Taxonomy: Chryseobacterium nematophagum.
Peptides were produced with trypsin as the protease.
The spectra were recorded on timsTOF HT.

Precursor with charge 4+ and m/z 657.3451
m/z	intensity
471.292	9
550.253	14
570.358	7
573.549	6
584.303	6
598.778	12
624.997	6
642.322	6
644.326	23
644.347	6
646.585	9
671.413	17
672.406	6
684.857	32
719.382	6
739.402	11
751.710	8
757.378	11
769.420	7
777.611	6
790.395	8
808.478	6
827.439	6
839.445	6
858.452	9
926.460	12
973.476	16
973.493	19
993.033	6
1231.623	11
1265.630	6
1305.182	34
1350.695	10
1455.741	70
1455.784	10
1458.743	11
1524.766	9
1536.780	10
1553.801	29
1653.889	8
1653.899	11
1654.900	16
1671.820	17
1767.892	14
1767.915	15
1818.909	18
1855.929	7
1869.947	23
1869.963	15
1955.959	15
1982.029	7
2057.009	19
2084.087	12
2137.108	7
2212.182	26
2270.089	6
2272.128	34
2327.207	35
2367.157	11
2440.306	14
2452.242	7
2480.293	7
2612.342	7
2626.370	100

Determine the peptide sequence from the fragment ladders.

A precursor at m/z 657.3451 with charge 4+ means a neutral mass of 2625.351 Da.

Reading the y ions from the C-terminus, with water plus a proton (19.018) as the start:
y 471.292: +452.274 = an unassigned stretch
y 570.358: +99.066 = V
y 671.413: +101.055 = T
y 808.478: +137.065 = H
y 1455.741: +647.263 = an unassigned stretch
y 1653.889: +198.148 = perhaps V + V
y 1869.947: +216.058 = a gap consistent with D + T, or E + S
y 2084.087: +214.140 = a gap consistent with L/I + T
y 2212.182: +128.095 = K
y 2327.207: +115.025 = D
y 2440.306: +113.099 = L/I
Step from the last y ion to MH+: 186.05 = a gap consistent with A + D, or E + G

b ladder as read from the N-terminus, with a proton (1.007) as the base:
b 644.326: +643.319 = an unassigned stretch
b 858.452: +214.126 = a gap consistent with L/I + T
b 973.476: +115.024 = D
b 1524.766: +551.290 = an unassigned stretch
b 1671.820: +147.054 = F
b 1955.959: +284.139 = a gap consistent with F + H
b 2057.009: +101.050 = T
b 2367.157: +310.148 = a gap consistent with F + Y
From the final b ion to the full peptide (MH+, water subtracted): 241.19 = a gap consistent with K + L/I

The complement of y 2084.087 lies 101.05 from b 644.326: T
The complement of y 1869.947 lies 113.09 from b 644.326: L/I
The complement of y 1869.947 lies 101.03 from b 858.452: T
The complement of y 1455.741 lies 353.14 from b 1524.766: an unassigned stretch
The complement of y 808.478 lies 147.07 from b 1671.820: F
The complement of y 471.292 lies 211.08 from b 2367.157: a gap consistent with N + P

Combined: [186.05 Da]LDKTLTD[198.148 Da][353.14 Da]FFHTV[211.08 Da][241.19 Da]. These steps give only the mass of each gap. Any L could be I.

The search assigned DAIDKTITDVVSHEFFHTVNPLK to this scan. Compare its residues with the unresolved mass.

- DA: calculated 186.064, observed 186.05
- VV: calculated 198.137, observed 198.148
- SHE: calculated 353.134, observed 353.14
- NP: calculated 211.096, observed 211.08
- LK: calculated 241.179, observed 241.19
Calculated mass 2625.344 Da; observed 2625.351 Da.

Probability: 99%
Labelled peaks:
mz,ion
471.292,y4
570.358,y5 +V
671.413,y6 +T
808.478,y7 +H
1231.623,y10 +EFF
684.857,y11++ +H
1455.741,y12 +S
1653.889,y14 +VV
827.439,y14++
1869.947,y16 +TD
2084.087,y18 +TI
2212.182,y19 +K
2327.207,y20 +D
2440.306,y21 +I
644.326,b6
858.452,b8 +IT
973.476,b9 +D
1524.766,b14
1671.820,b15 +F
1818.909,b16 +F
1955.959,b17 +H
2057.009,b18 +T
2270.089,b20 +VN
757.378,b20+++
2367.157,b21 +P
2480.293,b22 +L
1350.695,y11-H2O
1536.780,y13-H2O
926.460,y16-H2O++
739.402,b7-H2O
2452.242,a22
2626.370,precursor